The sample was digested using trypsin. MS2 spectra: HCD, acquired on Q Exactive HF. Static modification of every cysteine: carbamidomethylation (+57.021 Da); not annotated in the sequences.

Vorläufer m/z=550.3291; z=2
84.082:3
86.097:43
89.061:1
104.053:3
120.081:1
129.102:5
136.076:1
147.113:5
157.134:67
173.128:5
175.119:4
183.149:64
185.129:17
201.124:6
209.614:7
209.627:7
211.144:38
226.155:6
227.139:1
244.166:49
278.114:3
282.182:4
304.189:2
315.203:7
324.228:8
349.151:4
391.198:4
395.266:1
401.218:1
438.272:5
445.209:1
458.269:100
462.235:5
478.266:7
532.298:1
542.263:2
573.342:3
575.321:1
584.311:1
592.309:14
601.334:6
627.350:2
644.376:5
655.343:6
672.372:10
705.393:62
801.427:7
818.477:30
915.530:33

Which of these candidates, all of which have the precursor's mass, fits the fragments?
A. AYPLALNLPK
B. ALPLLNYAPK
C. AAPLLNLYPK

Best fit: B

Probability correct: 0.99
Peaks accounted for: 84.082 (imm(K-17)), 86.097 (imm(L/I)), 129.102 (y1-18), 136.076 (imm(Y)), 147.113 (y1), 157.134 (a2), 183.149 (internal LP-28), 185.129 (b2), 211.144 (internal LP), 226.155 (y2-18), 227.139 (y2-17), 244.166 (y2), 278.114 (internal NY), 282.182 (b3), 315.203 (y3), 324.228 (internal LPL), 349.151 (internal NYA), 391.198 (internal LNY), 395.266 (b4), 438.272 (internal PLLN), 458.269 (y8^2), 462.235 (internal LNYA), 478.266 (y4), 592.309 (y5), 601.334 (internal PLLNY), 672.372 (internal PLLNYA), 705.393 (y6), 818.477 (y7), 915.530 (y8)